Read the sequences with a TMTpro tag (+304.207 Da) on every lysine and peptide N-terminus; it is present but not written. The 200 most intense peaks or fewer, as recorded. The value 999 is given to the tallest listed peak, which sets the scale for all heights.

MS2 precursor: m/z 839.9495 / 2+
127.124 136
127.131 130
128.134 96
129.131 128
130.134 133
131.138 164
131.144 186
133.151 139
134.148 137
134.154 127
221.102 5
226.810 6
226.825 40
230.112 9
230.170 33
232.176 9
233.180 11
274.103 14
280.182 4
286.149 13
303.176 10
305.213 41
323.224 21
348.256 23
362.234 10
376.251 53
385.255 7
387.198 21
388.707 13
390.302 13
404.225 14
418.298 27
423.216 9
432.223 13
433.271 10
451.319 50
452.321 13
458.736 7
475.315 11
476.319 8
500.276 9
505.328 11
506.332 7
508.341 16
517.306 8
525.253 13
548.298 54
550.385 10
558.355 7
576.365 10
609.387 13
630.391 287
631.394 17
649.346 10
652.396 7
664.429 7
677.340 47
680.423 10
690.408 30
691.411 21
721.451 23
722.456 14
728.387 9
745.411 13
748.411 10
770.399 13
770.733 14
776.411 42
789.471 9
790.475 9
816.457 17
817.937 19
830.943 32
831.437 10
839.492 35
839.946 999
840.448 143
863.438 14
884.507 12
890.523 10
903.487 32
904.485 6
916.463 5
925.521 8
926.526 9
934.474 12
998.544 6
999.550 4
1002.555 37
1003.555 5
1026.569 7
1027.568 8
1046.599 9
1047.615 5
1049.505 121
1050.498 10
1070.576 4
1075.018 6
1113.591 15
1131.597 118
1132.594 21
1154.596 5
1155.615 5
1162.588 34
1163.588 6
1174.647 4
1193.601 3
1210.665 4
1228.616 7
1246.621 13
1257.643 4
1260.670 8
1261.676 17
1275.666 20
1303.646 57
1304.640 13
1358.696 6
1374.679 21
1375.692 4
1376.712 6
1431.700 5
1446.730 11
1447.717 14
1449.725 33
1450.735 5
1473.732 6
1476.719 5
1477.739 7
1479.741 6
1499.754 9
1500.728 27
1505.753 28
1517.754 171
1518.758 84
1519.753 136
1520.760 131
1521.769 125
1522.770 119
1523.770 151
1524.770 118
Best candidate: AGDEVSADLLTQR
How sure: 0.99
PTMs: only the fixed ones | Formula: C64[13C]7H120N18[15N]2O26 | Theoretical neutral mass: 1677.8858 Da | Precursor error: -0.8 ppm | Bonds covered: 11 of 12 | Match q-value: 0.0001 | Source protein: Probable DNA-binding stress protein (Bd1236, Q6MNL2) | Residues the ladder does not order: Q12-R13
Peak labels: 303.176 (y(2)); 404.225 (y(3)); 517.306 (y(4)); 630.391 (y(5)); 745.411 (y(6)); 816.457 (y(7)); 903.487 (y(8)); 1002.555 (y(9)); 1131.597 (y(10)); 1246.621 (y(11)); 1303.646 (y(12)); 376.251 (b(1)); 433.271 (b(2)); 548.298 (b(3)); 677.340 (b(4)); 776.411 (b(5)); 863.438 (b(6)); 934.474 (b(7)); 1049.505 (b(8)); 1162.588 (b(9)); 1275.666 (b(10)); 1376.712 (b(11)); 286.149 (y(2)-NH3); 387.198 (y(3)-NH3); 500.276 (y(4)-NH3); 728.387 (y(6)-NH3); 1113.591 (y(10)-H2O); 1228.616 (y(11)-H2O); 916.463 (b(7)-H2O); 1358.696 (b(11)-H2O); 348.256 (a(1)); 649.346 (a(4)); 748.411 (a(5)); 830.943 (parent-H2O++); 839.946 (parent++); 230.112 (TQ internal); 274.103 (SAD internal); 305.213 (intact tag); 127.124 (reporter); 127.131 (reporter); 128.134 (reporter); 129.131 (reporter); 130.134 (reporter); 131.138 (reporter); 131.144 (reporter); 133.151 (reporter); 134.148 (reporter); 134.154 (reporter); 631.394 (y(5) isotope); 840.448 (parent++ isotope); 904.485 (y(8) isotope); 1003.555 (y(9) isotope); 1132.594 (y(10) isotope); 1163.588 (b(9) isotope); 1304.640 (y(12) isotope)
Likely also present: ISFTGSTATGK, 2+, precursor 839.48. Ions: 451.319 (y(1)); 505.328 (b(2)); 508.341 (y(2)); 609.387 (y(3)); 652.396 (b(3)); 680.423 (y(4)); 925.521 (y(7)); 998.544 (b(7)); 1026.569 (y(8)); 1260.670 (y(10))

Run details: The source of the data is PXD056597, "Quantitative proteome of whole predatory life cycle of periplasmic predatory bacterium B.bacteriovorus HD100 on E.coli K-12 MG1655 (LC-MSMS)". The biological source of the sample is Bdellovibrio bacteriovorus HD100. The sample: strain: HD100 and K-12 MG1655; material: cell pellet; genotype: wild type; medium: Ca/HEPES buffer. Digested with trypsin. For these measurements the instrument was Orbitrap Fusion Lumos.